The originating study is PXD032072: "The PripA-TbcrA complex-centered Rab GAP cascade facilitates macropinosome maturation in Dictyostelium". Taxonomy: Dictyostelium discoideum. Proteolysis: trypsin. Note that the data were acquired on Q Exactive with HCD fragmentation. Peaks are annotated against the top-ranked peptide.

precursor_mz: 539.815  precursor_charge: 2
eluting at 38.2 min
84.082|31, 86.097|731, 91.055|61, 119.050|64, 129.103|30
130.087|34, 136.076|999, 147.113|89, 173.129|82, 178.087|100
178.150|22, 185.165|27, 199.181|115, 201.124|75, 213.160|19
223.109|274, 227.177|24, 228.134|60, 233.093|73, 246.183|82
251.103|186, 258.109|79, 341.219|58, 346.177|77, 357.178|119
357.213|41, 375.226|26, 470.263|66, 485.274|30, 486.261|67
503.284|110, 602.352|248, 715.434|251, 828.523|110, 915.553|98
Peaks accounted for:
147.11: y1 +K
246.18: y2 +V
375.23: y3 +E
503.28: y4 +Q
602.35: y5 +V
715.43: y6 +I
828.52: y7 +I
915.55: y8 +S
251.10: b2 +YS
129.10: y1-H2O
130.09: y1-NH3
357.21: y3-H2O
485.27: y4-H2O
486.26: y4-NH3
233.09: b2-H2O
346.18: b3-H2O
223.11: a2
173.13: internal SI-CO
185.17: internal IV-CO
199.18: internal II-CO
201.12: internal SI
213.16: internal IV
227.18: internal II
228.13: internal VQ
258.11: internal QE
341.22: internal IVQ
357.18: internal VQE
470.26: internal IVQE
84.08: imm K-NH3
86.10: imm L/I
136.08: imm Y
Candidate: YSIIVQEVK
Confidence in the match: 99%
Modified residues: none
Formula: C50H83N11O15
Share of listed intensity explained: 95%
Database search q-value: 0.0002
Protein match: Probable pyridoxal 5'-phosphate synthase subunit pdx2 (pdx2, Q54J48)
Taxon: Dictyostelium discoideum
Neutral mass: 1077.615 Da
Residues the ladder does not order: none